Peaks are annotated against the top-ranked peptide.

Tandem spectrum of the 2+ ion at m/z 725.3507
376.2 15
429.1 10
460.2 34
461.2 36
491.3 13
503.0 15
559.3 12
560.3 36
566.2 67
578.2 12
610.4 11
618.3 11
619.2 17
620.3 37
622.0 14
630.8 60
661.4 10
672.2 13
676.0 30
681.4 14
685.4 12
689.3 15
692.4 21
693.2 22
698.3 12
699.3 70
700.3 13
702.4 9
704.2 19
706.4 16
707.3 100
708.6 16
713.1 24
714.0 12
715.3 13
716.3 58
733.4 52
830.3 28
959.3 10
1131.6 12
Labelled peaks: 376.2 is y1+ +K[+229.1629] | 491.3 is y2+ +D | 620.3 is y3+ +E | 733.4 is y4+ +I | 460.2 is y6++ +SV | 1131.6 is y8+ +PD | 566.2 is y8++ | 630.8 is y9++ +E | 618.3 is b5+ | 830.3 is b7+ +VI | 959.3 is b8+ +E | 622.0 is y9-H2O++ | 699.3 is b6-H2O+ | 716.3 is precursor-H2O++ | 700.3 is b6-H2O+ M+1
Rank 1: [+42.0106]-M[+15.9949]EPDSVIEDK[+229.1629] [0.99]
Elemental formula: C58[13C]4H101N12[15N]O24S; Share of listed intensity explained: 49%; Backbone bonds with an ion: 8 of 9; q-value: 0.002; Source protein: F-box and WD repeat domain containing 11 (Fbxw11, A0A8I6GIW9); Protein positions: 1-10; Residues whose order the peaks leave open: P3-D4

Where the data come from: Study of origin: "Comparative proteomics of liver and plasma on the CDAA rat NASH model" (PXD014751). This sample is of Rattus norvegicus origin. Experimental condition: strain: Han Wistar (RjHan:WI); time: 12 weeks on diet; diet: CDAA and CSAA animals mixed in one TMT plex. For digestion, trypsin was used. Which instrument and fragmentation? Orbitrap Fusion Lumos and CID. The fragment scans are low resolution (about ±0.5 m/z).